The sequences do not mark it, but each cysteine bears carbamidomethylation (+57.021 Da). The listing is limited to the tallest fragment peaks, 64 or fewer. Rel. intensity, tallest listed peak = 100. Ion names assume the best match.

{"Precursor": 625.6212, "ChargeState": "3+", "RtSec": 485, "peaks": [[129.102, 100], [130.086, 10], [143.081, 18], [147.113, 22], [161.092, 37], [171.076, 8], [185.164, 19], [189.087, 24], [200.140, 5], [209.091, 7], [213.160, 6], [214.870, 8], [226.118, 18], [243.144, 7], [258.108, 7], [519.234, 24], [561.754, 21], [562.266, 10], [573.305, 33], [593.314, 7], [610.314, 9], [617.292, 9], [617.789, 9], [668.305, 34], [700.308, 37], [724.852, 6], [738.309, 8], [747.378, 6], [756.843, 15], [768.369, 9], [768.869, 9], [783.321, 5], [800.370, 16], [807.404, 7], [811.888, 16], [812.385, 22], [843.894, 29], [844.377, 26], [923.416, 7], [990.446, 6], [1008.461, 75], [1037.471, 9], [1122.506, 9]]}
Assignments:
147.113	y1
610.314	y5
747.378	y6
562.266	y10++
700.308	y12++
756.843	y13++
800.370	y14++
843.894	y15++
189.087	b2
129.102	y1-H2O
130.086	y1-NH3
617.789	y11-H2O++
724.852	y13-CH4SO++
768.369	y14-CH4SO++
811.888	y15-CH4SO++
171.076	b2-H2O
258.108	b3-H2O
161.092	a2
768.869	y14-CH4SO++ M+1
812.385	y15-CH4SO++ M+1
Assignment: TSSSIM[+15.9949]ESSTTHTSM[+15.9949]KK (prob. 99%)
Modifications: oxidation on M6 and oxidation on M15; Formula: C73H127N21O32S2; Backbone bonds with an ion: 8 of 16

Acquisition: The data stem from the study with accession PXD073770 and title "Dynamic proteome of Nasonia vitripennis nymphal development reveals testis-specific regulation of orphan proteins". Material from Nasonia vitripennis was analysed. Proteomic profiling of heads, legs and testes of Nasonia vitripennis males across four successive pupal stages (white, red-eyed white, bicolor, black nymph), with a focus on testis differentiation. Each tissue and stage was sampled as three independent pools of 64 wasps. Peptides were generated by digestion with trypsin. The mass spectrometer was Q Exactive HF.